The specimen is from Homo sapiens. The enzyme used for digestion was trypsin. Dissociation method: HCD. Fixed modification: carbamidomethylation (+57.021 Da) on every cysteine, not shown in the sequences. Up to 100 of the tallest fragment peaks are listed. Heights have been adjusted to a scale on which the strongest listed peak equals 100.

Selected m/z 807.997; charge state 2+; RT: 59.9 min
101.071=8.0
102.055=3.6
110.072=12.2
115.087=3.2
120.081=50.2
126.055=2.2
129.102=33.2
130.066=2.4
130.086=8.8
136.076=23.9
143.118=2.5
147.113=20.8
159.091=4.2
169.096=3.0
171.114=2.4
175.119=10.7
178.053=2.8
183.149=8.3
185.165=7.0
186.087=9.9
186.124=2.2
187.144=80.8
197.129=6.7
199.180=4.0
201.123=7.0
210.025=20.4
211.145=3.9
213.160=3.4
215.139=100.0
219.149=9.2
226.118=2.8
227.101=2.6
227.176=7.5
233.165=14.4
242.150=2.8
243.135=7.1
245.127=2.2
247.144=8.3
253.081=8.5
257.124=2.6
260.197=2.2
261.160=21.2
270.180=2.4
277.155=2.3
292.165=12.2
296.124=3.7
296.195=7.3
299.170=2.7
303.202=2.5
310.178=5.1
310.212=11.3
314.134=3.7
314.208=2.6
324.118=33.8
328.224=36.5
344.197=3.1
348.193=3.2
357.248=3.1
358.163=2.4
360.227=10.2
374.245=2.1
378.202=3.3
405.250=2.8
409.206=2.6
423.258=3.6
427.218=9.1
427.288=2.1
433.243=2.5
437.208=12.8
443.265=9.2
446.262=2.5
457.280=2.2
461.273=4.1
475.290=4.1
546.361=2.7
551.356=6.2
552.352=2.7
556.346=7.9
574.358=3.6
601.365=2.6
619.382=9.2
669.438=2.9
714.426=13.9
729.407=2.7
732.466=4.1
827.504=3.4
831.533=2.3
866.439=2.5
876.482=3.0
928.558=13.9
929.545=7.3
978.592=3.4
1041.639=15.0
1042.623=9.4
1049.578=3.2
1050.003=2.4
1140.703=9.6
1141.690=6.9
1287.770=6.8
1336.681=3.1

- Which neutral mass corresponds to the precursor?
  Using (m/z − 1.00728) × 2, the mass is 1613.979 Da.

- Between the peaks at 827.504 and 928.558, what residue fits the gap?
  The interval measures 101.054 and matches threonine (T), residue mass 101.048.

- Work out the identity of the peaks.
  147.113 is y1, 310.178 is y2, 423.258 is y3, 551.356 is y4, 714.426 is y5, 827.504 is y6, 928.558 is y7, 1041.639 is y8, 1140.703 is y9, 1287.770 is y10, 215.139 is b2, 328.224 is b3, 475.290 is b4, 574.358 is b5, 129.102 is y1-H2O, 130.086 is y1-NH3, 292.165 is y2-H2O, 405.250 is y3-H2O, 197.129 is b2-H2O, 310.212 is b3-H2O, 457.280 is b4-H2O, 556.346 is b5-H2O, 669.438 is b6-H2O, 187.144 is a2, 546.361 is a5, 185.165 is VI-CO internal, 199.180 is LL-CO internal, 213.160 is VI internal, 219.149 is FV-CO internal, 227.176 is LL internal, 233.165 is LF-CO internal, 247.144 is FV internal, 261.160 is LF internal, 277.155 is LY internal, 296.195 is VIT-H2O internal, 314.208 is VIT internal, 360.227 is LFV internal, 374.245 is LLF internal, 378.202 is TLY internal, 461.273 is FVIT internal, 120.081 is imm F, 136.076 is imm Y

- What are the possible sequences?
  TLLFVITLYKLYK, 99%

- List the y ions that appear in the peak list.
  y1, y2, y3, y4, y5, y6, y7, y8, y9 and y10.